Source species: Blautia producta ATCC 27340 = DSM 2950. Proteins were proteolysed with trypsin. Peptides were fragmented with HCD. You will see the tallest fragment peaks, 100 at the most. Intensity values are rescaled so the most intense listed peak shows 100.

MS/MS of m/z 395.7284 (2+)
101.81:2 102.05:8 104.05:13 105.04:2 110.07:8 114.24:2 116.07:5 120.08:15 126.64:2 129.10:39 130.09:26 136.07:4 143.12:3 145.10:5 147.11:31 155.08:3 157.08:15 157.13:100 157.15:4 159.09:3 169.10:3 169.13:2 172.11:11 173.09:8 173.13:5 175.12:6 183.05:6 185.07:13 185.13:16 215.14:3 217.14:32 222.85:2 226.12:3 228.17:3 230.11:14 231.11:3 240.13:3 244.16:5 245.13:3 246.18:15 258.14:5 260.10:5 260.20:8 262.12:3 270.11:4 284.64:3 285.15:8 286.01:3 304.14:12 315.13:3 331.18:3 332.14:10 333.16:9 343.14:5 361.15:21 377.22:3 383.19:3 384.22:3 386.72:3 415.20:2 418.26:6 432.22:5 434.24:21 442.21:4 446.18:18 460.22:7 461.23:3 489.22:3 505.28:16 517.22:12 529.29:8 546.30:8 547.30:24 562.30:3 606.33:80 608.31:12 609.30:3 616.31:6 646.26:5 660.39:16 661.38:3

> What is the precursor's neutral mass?
M = (m/z − 1.00728) × 2 = 789.442 Da.

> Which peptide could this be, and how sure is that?
AITAGMVK, near certain, 99%

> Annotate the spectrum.
y1 147.11
y2 246.18
y3 377.22
y4 434.24
y5 505.28
y6 606.33
b2 185.13
y1-H2O 129.10
y1-NH3 130.09
y2-H2O 228.17
a2 157.13
prec-H2O^2 386.72
TAG internal 230.11
AGM internal 260.10
TAGM internal 361.15
imm(M) 104.05
TAG internal+i 231.11

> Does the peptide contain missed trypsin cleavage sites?
Count: 0.

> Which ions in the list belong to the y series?
y1, y2, y3, y4, y5 and y6.

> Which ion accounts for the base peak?
Ion: a2. m/z: 157.13. Corresponds to the first 2 residues (AI), charge 1+, minus CO.

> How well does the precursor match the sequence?
The theoretical m/z is 395.7282, which gives an error of +0.5 ppm.